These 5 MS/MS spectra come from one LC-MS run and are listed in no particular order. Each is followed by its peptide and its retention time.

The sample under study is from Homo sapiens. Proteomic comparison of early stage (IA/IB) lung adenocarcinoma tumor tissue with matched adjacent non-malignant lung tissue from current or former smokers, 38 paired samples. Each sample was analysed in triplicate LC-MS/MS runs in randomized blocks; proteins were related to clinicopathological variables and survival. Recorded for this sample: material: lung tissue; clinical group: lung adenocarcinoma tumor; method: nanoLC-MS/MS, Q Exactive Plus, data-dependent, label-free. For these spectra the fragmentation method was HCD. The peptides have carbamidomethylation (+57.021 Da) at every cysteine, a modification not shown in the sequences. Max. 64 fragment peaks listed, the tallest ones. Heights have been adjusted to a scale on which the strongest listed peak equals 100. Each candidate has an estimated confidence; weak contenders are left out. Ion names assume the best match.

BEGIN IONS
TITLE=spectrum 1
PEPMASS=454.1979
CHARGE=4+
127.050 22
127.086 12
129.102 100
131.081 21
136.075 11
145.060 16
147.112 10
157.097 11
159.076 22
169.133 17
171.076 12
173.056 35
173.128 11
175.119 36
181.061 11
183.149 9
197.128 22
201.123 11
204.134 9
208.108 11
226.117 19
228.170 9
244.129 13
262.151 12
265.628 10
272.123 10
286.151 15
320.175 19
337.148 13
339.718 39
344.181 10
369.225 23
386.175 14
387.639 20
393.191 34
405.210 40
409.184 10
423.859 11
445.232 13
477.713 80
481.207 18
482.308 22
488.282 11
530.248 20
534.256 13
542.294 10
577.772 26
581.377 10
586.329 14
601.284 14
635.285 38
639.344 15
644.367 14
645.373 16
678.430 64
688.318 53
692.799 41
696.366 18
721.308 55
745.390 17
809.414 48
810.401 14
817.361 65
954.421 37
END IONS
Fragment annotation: 129.102 GV-CO internal, 131.081 TG-CO internal, 145.060 a2, 157.097 GV internal, 159.076 TG internal, 173.056 b2, 173.128 VT-CO internal, 175.119 y1, 201.123 VT internal, 244.129 a3, 265.628 y4^2, 272.123 b3, 393.191 y3, 409.184 y7^2, 423.859 y11^3, 477.713 y8^2, 481.207 y13^3, 530.248 y4, 534.256 y9^2, 577.772 y10^2, 601.284 y5, 635.285 y11^2, 688.318 y6, 692.799 y12^2, 721.308 y13^2, 817.361 y7, 954.421 y8
Assignment: DGVTGN[Deamidated]DSLHESAHSMR [high]
Retention time: 31.5 min

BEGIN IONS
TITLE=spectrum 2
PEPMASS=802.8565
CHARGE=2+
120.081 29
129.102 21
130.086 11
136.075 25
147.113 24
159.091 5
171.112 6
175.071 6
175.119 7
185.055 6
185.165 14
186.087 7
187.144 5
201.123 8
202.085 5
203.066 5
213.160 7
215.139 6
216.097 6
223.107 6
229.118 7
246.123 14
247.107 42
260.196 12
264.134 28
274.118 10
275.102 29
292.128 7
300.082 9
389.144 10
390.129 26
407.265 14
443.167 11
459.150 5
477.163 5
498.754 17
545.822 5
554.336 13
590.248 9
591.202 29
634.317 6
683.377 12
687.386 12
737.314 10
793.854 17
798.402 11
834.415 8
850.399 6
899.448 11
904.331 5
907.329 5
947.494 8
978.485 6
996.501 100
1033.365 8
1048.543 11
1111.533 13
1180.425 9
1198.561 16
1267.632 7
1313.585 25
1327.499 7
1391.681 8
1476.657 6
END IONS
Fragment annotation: 120.081 Imm-F, 129.102 y1-H2O, 130.086 y1-NH3, 136.075 Imm-Y, 147.113 y1, 175.071 N[Deamidated]S-CO internal, 185.055 N[Deamidated]S-H2O internal, 203.066 N[Deamidated]S internal, 260.196 y2, 264.134 a2, 274.118 b2-H2O, 275.102 b2-NH3, 292.128 b2, 389.144 b3-H2O, 390.129 b3-NH3, 407.265 y3, 477.163 b4-NH3, 498.754 y8^2, 554.336 y4, 590.248 PTDEF internal, 591.202 b5-H2O, 683.377 y5, 737.314 PTDEFF internal, 793.854 precursor-H2O^2, 798.402 y6, 899.448 y7, 904.331 b8-H2O, 978.485 y8-H2O, 996.501 y8, 1033.365 b9-H2O, 1111.533 y9, 1198.561 y10, 1313.585 y11, 1327.499 b11-H2O, 1476.657 y12
Assignment: QYN[Deamidated]SDPTDEFFLK [high]
Apparently also in the isolation window: IVDDLTINLCNSVK (2+, m/z 802.42): 213.160 b2, 834.415 y7, 947.494 y8, 1048.543 y9, 1391.681 y12
Retention time: 69.6 min

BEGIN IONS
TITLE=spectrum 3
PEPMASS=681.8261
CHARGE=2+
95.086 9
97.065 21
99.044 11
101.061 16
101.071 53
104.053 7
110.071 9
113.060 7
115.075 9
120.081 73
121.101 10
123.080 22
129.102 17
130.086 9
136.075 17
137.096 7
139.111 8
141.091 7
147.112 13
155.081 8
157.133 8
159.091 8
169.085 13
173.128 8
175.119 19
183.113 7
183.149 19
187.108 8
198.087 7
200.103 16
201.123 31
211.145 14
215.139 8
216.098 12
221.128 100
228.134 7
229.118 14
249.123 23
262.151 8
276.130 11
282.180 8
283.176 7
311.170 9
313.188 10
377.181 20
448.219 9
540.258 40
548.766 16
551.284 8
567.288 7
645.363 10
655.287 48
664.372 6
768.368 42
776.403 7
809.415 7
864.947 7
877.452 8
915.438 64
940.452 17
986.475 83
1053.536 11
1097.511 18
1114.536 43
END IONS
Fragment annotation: 101.071 Imm-Q, 104.053 Imm-M, 120.081 Imm-F, 175.119 y1, 200.103 QA internal, 201.123 ID-CO internal, 221.128 a2, 229.118 ID internal, 249.123 b2, 262.151 y2, 377.181 b3, 448.219 b4, 540.258 y4, 548.766 y9-H2O^2, 655.287 y5, 768.368 y6, 915.438 y7, 986.475 y8, 1097.511 y9-NH3, 1114.536 y9
Assignment: TFQAFIDFMSR [high]
Retention time: 92.6 min

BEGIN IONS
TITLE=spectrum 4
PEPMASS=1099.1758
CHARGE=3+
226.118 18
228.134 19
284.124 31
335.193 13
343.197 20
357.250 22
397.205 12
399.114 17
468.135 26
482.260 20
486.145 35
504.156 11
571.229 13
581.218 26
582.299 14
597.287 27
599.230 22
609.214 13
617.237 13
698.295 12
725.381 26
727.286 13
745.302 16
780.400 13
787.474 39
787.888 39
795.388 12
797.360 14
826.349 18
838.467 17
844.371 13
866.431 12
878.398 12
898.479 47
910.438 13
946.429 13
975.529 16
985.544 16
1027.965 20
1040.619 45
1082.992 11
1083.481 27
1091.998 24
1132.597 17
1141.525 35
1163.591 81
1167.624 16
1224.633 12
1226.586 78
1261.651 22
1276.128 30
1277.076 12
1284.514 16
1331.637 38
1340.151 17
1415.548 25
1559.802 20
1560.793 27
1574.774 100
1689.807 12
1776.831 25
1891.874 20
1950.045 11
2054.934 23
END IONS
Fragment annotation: 228.134 QV internal, 335.193 y3, 399.114 b4-H2O, 482.260 y4, 486.145 b5-H2O, 504.156 b5, 597.287 y5, 599.230 b6-H2O, 617.237 b6, 725.381 y6, 727.286 b7-H2O, 745.302 b7, 787.888 y13^2, 826.349 b8-H2O, 838.467 y7, 844.371 b8, 946.429 y16^2, 985.544 y8, 1027.965 y17^2, 1082.992 y18-H2O^2, 1083.481 y18-NH3^2, 1091.998 y18^2, 1132.597 y9, 1141.525 y19^2, 1226.586 y21^2, 1261.651 y10, 1276.128 y22^2, 1331.637 y23-NH3^2, 1340.151 y23^2, 1574.774 y13, 1689.807 y14, 1776.831 y15, 1891.874 y16, 2054.934 y17
Assignment: EDGDSIQVGLVQYN[Deamidated]SDPTDEFFLKDFSTK [high]
Retention time: 93.0 min

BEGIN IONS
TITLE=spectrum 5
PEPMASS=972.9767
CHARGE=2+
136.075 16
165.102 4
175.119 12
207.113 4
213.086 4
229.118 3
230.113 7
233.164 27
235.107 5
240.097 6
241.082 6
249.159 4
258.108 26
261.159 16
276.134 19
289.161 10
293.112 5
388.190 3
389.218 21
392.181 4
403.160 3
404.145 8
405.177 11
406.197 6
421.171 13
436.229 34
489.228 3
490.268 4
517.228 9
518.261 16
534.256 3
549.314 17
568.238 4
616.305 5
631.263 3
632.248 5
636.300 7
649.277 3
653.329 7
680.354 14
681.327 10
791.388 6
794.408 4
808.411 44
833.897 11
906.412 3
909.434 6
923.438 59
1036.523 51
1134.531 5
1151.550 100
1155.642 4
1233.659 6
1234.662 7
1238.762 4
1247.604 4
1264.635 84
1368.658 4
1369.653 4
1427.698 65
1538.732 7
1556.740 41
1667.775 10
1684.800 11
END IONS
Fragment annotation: 136.075 Imm-Y, 175.119 y1, 229.118 LD internal, 230.113 QE-CO internal, 233.164 a2, 240.097 QE-H2O internal, 258.108 QE internal, 261.159 b2, 276.134 FQ internal, 289.161 y2, 293.112 EY internal, 389.218 b3, 392.181 YLD internal, 403.160 QEY-H2O internal, 405.177 FQE internal, 406.197 EYL internal, 421.171 QEY internal, 436.229 y3, 490.268 a4, 518.261 b4, 534.256 QEYL internal, 549.314 y4, 568.238 FQEY internal, 653.329 a5, 680.354 y5, 681.327 b5, 791.388 y6-NH3, 794.408 b6, 808.411 y6, 833.897 y13-H2O^2, 906.412 y7-NH3, 909.434 b7, 923.438 y7, 1036.523 y8, 1134.531 y9-NH3, 1151.550 y9, 1264.635 y10, 1427.698 y11, 1538.732 y12-H2O, 1556.740 y12, 1667.775 y13-NH3, 1684.800 y13
Assignment: LFQEYLDIDQMIFNR [high]
Retention time: 100.4 min